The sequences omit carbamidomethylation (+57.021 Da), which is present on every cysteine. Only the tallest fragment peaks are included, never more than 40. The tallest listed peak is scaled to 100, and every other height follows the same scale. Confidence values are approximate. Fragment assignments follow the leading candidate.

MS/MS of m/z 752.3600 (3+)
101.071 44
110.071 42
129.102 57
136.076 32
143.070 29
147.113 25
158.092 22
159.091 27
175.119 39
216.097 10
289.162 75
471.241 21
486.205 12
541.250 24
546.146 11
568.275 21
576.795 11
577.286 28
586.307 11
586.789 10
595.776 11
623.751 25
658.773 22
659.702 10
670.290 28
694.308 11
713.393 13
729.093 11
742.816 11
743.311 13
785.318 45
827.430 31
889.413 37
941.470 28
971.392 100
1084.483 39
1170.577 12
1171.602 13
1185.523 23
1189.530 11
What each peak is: 101.071: imm(Q) | 110.071: imm(H) | 158.092: y1-NH3 | 159.091: imm(W) | 175.119: y1 | 216.097: int(TN) | 289.162: y2 | 471.241: b8++ | 486.205: y7++ | 541.250: y4 | 576.795: b10-H2O++ | 577.286: b10-NH3++ | 670.290: y5 | 713.393: b6 | 785.318: y6 | 827.430: b7 | 941.470: b8 | 971.392: y7 | 1084.483: y8 | 1170.577: b10 | 1185.523: y9
Suggested sequence: VLRNETNNQTIWDEHDNR selected as M+1
Confidence in the match: probable, 90%
Mods: none
Molecular formula: C93H144N32O34
Calculated mass: 2253.0523 Da
Matched intensity: 65%
Cleavages seen: 11 of 17
Protein: Tektin-2 (TEKT2, Q9UIF3)
Taxon: Homo sapiens
Measured neutral mass: 2254.058 Da (M+1 peak)
Order not fixed by the main ion series: V1-T6, H15-D16

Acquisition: The specimen is from Homo sapiens. Recorded for this sample: material: ejaculated spermatozoa. For digestion, trypsin was used. Ion dissociation was performed by HCD.